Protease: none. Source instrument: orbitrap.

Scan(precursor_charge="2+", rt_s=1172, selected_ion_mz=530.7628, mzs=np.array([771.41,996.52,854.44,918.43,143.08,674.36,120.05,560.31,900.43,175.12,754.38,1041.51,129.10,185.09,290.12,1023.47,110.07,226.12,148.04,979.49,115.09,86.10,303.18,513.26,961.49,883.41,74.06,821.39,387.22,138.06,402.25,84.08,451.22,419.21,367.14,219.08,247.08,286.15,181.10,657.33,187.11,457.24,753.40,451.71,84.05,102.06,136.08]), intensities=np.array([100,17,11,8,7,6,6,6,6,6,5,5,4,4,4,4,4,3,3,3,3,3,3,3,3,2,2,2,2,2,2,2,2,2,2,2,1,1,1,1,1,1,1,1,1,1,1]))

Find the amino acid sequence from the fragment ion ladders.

The precursor's neutral mass is 1059.511 Da, given m/z 530.7628 and charge 2+.

y ladder (C-terminus first), start = water + proton (19.018):
y1 175.12: +156.10 = R
y2 303.18: +128.06 = Q
y3 402.25: +99.07 = V
y5 560.31: +158.06 = maybe A + S, or G + T; order not shown
y6 674.36: +114.05 = N
y7 771.41: +97.05 = P
MH+ - last y ion: 289.11 = maybe C + W; order not shown

The b series is read from the N-terminus and starts from a proton (1.007):
b2 143.08: +142.07 = perhaps A + A
b3 290.12: +147.04 = M(+15.99)

Sequence with mass gaps: [gap 142.07]M(+15.99)PN[gap 158.06]VQR.

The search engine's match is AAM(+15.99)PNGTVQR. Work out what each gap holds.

Gap 142.07 -> AA (142.074)
Gap 158.06 -> GT (158.069)
The peptide's calculated mass is 1059.513 Da.

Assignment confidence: secure, 99%
Peak annotations: 74.06 -> T immonium, 84.05 -> Q-NH3 immonium, 115.09 -> a2, 143.08 -> b2, 175.12 -> y1, 219.08 -> internal-AM(+15.99), 226.12 -> b3-CH4SO, 286.15 -> y2-NH3, 290.12 -> b3, 303.18 -> y2, 402.25 -> y3, 560.31 -> y5, 657.33 -> y6-NH3, 674.36 -> y6, 753.40 -> y7-H2O, 754.38 -> y7-NH3, 771.41 -> y7, 900.43 -> y8-H2O